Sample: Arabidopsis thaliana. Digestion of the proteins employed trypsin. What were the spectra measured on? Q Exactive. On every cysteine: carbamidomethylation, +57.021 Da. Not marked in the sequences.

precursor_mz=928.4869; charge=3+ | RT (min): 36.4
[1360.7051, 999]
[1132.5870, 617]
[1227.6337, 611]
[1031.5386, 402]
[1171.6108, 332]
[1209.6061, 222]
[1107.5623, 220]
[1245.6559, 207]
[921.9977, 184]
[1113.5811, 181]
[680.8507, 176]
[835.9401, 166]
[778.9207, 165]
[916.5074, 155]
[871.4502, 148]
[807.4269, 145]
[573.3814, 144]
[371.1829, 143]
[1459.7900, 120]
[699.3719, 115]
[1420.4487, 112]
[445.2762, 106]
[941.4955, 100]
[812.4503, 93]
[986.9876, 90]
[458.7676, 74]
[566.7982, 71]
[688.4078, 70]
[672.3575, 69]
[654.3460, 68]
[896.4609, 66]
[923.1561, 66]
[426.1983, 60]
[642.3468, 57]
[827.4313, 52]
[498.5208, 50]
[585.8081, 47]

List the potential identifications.
AEVAAKELETAGGPVDLTDDLDKLQGK (prob. 99%)

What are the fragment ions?
- y4, 445.2762
- y8++, 458.7676
- y10++, 566.7982
- y5, 573.3814
- b12++, 585.8081
- y12++, 680.8507
- y6, 688.4078
- b7, 699.3719
- y14++, 778.9207
- y15++, 807.4269
- b8, 812.4503
- y16-NH3++, 827.4313
- y16++, 835.9401
- y17++, 871.4502
- y8, 916.5074
- b9, 941.4955
- y9, 1031.5386
- y21++, 1107.5623
- b11, 1113.5811
- y10, 1132.5870
- y22++, 1171.6108
- b13-H2O, 1209.6061
- b13, 1227.6337
- y11, 1245.6559
- y12, 1360.7051
- y13, 1459.7900

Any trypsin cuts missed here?
Missed after K6 and K23; count 2.

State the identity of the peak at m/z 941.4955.
The signal at m/z 941.4955 is annotated b9: the first 9 residues (AEVAAKELE), charge 1+.

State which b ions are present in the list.
b7, b8, b9, b11, b12 and b13.